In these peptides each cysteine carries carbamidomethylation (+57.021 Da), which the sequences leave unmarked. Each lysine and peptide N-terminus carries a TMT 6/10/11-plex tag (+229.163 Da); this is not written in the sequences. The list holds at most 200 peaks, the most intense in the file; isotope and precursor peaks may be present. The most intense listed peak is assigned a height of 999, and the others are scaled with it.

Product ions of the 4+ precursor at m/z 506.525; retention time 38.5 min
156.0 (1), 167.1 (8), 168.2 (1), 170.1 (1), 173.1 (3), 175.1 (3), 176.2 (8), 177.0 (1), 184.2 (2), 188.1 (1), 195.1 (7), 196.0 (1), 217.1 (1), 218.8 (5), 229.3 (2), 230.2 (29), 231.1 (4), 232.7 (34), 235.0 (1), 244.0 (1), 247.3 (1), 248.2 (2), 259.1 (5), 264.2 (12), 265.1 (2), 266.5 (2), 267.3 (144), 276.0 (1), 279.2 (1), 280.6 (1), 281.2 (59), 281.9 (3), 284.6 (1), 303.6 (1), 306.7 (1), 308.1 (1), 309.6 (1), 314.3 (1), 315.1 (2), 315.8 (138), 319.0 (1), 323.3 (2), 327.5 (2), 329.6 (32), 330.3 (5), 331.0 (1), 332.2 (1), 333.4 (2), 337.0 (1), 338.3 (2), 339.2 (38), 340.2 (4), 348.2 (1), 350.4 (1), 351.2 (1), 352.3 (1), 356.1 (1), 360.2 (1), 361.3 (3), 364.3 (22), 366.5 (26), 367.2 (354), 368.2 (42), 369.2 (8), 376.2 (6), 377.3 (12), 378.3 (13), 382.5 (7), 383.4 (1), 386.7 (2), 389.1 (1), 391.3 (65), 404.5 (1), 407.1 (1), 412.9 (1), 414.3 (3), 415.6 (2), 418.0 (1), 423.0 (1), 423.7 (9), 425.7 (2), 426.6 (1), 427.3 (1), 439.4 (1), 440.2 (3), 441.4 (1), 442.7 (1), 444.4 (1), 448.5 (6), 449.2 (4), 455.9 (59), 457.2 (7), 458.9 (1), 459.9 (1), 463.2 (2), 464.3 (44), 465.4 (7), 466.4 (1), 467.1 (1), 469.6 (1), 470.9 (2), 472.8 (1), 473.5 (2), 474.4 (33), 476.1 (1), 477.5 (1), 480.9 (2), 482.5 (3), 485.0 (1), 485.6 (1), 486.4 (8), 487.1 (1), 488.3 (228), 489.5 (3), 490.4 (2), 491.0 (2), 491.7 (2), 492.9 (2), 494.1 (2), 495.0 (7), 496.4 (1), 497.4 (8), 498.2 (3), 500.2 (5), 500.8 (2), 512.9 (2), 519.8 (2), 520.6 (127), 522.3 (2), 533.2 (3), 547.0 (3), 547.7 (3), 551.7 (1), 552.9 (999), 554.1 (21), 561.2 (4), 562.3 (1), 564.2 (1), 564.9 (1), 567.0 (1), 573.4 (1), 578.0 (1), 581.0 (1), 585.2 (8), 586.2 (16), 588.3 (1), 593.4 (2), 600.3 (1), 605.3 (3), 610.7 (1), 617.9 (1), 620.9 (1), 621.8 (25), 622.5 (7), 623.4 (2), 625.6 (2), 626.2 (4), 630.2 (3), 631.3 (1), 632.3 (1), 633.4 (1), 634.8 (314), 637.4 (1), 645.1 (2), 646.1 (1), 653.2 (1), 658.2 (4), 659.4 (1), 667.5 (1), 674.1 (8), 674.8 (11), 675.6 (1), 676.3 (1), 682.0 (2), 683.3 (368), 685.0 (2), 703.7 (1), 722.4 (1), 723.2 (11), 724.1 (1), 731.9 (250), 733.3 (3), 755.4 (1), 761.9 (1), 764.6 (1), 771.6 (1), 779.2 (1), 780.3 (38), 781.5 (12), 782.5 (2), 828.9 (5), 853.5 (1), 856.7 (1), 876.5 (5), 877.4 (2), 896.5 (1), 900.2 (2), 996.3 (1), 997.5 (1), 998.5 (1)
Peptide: HPPPPPFQN(deam)QQRPPR (0.80) or HPPPPPFQ(deam)NQQRPPR (0.05)
Localization is not certain.
Protein match: Proline-rich protein 4 (PRR4, Q16378)
Residues: 82-96
Neutral mass: 2022.071 Da
Fragment assignments, assuming the first: 232.7 b2^2, 281.2 b3^2, 329.6 b4^2, 339.2 a1, 367.2 b1, 368.2 b1 isotope, 455.9 y11^3, 464.3 b2, 465.4 b2 isotope, 488.3 y12^3, 520.6 y13^3, 621.8 b9^2, 634.8 y10^2, 683.3 y11^2, 731.9 y12^2, 780.3 y13^2

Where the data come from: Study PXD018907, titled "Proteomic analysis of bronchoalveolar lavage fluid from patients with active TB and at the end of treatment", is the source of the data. Sampled organism(s): Homo sapiens. Sample details: material: bronchoalveolar lavage fluid supernatant; mixed groups: active TB pretreatment and end of treatment in one TMT set; extract: albumin and IgG depleted, C18 StageTip fractionated peptides; fraction: fraction 5. The sample was digested using trypsin. Spectra were recorded on Orbitrap Fusion Lumos using CID fragmentation. Fragments were measured at unit resolution, so match them within 0.5 m/z.